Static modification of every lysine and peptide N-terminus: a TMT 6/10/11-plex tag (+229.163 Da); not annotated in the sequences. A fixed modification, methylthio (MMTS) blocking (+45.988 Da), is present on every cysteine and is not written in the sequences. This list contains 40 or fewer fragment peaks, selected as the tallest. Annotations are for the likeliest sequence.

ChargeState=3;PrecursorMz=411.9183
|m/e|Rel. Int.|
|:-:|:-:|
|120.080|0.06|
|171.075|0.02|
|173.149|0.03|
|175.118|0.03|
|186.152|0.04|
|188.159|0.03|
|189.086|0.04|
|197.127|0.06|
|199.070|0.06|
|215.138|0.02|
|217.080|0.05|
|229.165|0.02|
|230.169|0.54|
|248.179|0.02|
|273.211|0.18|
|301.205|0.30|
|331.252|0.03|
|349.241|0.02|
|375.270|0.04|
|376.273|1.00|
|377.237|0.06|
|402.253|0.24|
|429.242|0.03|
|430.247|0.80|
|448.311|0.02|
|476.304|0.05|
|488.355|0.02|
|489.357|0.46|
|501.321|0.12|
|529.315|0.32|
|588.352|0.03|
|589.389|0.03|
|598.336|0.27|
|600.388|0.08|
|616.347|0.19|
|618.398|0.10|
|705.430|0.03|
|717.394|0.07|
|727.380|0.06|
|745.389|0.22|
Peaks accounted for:
y1	376.27
b2	430.25
whole tag	230.17
y2	489.36
b3	529.32
b1	301.21
b4-H2O	598.34
a2	402.25
b5	745.39
b4	616.35
a1	273.21
a3	501.32
y3	618.40
y3-H2O	600.39
a5	717.39
b5-H2O	727.38
internal SE-H2O	199.07
internal SE	217.08
internal SE-CO	189.09
a4	588.35
y4	705.43
Candidate peptides:
1) AEVSELK (confidence 99%)
Bond coverage: 6 of 6
Precursor neutral mass: 1232.733 Da
Stretches of unproven order: none

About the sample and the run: The study covers Mus musculus and Rattus norvegicus. Peptides were generated by digestion with trypsin. The spectra were recorded on Q Exactive HF.